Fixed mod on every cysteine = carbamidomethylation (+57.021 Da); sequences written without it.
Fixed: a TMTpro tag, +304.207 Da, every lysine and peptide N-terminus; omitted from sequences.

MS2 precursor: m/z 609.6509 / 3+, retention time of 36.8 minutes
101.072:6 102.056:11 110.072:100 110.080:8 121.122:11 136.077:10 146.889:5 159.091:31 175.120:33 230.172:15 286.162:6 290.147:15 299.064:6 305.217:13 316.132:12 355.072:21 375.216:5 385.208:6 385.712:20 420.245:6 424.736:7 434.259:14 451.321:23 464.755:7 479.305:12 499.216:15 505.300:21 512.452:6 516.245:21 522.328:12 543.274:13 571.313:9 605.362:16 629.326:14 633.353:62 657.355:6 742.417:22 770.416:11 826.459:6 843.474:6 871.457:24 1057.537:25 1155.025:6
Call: EAQHWELLPEDR
Est. probability: 0.99
Other possibilities: none in contention
PTMs: only the fixed ones
Elemental formula: C75[13C]7H124N20[15N]2O25
Mass error: +1.4 ppm
Matched intensity: 71%
Bonds covered: 10 of 11
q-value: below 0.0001
Species: Mus musculus
Neutral mass: 1825.931 Da
Residues whose order the peaks leave open: P9-E10
Labelled peaks: 101.072 imm(Q), 102.056 imm(E), 110.072 imm(H), 159.091 imm(W), 175.120 y1, 290.147 y2, 305.217 tag ion, 316.132 internal-WE, 385.712 b4++, 434.259 b1, 499.216 y4-NH3, 505.300 b2, 516.245 y4, 543.274 b6++, 605.362 a3, 629.326 y5, 633.353 b3, 742.417 y6, 770.416 b4, 871.457 y7, 1057.537 y8

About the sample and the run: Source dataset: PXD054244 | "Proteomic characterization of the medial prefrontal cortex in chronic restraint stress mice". Source species: Mus musculus. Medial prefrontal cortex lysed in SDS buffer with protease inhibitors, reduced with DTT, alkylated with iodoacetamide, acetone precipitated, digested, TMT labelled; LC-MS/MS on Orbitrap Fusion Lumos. Recorded for this sample: material: medial prefrontal cortex. Cleaved with trypsin. Analysis was carried out on Orbitrap Fusion Lumos.